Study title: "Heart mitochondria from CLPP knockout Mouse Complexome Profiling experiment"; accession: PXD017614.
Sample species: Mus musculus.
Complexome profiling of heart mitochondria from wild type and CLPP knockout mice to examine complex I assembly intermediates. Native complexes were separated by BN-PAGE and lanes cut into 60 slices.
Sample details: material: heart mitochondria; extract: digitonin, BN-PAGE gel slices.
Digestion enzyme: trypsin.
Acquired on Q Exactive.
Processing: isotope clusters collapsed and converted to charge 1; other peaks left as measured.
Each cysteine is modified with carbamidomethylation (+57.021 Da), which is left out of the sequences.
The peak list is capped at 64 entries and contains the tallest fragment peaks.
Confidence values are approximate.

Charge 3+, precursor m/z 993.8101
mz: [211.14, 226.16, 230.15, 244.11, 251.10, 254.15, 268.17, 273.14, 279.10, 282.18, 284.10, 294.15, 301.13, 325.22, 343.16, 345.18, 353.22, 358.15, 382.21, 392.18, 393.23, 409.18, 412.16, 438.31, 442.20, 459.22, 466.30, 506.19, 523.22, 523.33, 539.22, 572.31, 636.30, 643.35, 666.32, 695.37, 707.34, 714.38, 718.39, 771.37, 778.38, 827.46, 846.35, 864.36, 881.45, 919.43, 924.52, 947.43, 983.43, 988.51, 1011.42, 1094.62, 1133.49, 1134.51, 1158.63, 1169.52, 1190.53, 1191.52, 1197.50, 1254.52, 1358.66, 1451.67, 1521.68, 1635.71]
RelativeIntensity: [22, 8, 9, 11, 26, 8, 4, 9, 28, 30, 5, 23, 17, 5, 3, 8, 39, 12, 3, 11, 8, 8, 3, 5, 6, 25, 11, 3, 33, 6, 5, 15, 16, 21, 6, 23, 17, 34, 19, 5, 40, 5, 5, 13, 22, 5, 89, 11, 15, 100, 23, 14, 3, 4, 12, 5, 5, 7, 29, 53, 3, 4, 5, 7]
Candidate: DYLM(ox)STHFWGPVANWGLPIAAINDM(ox)K 99%
PTMs: oxidation on M4 and oxidation on M25
Mass error: -0.4 ppm
Matched intensity: 84%
Backbone bonds with an ion: 16 of 25
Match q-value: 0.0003
Protein match: Mitochondrial pyruvate carrier 1 (Mpc1, P63030)
Organism: Mus musculus
Observed mass: 2978.408 Da
Assigned peaks: 294.15 -> y_2 +M(ox)K | 409.18 -> y_3 +D | 523.22 -> y_4 +N | 636.30 -> y_5 +I | 707.34 -> y_6 +A | 778.38 -> y_7 +A | 988.51 -> y_9 +PI | 1158.63 -> y_11 +GL | 279.10 -> b_2 +DY | 392.18 -> b_3 +L | 539.22 -> b_4 +M(ox) | 864.36 -> b_7 +STH | 1011.42 -> b_8 +F | 1197.50 -> b_9 +W | 1254.52 -> b_10 +G | 1521.68 -> b_13 +PVA | 230.15 -> y_2-CH4SO | 345.18 -> y_3-CH4SO | 459.22 -> y_4-CH4SO | 506.19 -> y_4-NH3 | 572.31 -> y_5-CH4SO | 643.35 -> y_6-CH4SO | 714.38 -> y_7-CH4SO | 827.46 -> y_8-CH4SO | 924.52 -> y_9-CH4SO | 1094.62 -> y_11-CH4SO | 846.35 -> b_7-H2O | 947.43 -> b_8-CH4SO | 1190.53 -> b_10-CH4SO | 251.10 -> a_2 | 983.43 -> a_8 | 211.14 -> LP internal | 244.11 -> WG internal | 254.15 -> GPV internal | 268.17 -> PVA internal | 273.14 -> NW-CO internal | 282.18 -> PIA internal | 301.13 -> NW internal | 343.16 -> IND internal | 353.22 -> PIAA internal | 358.15 -> NWG internal | 382.21 -> PVAN internal | 466.30 -> PIAAI internal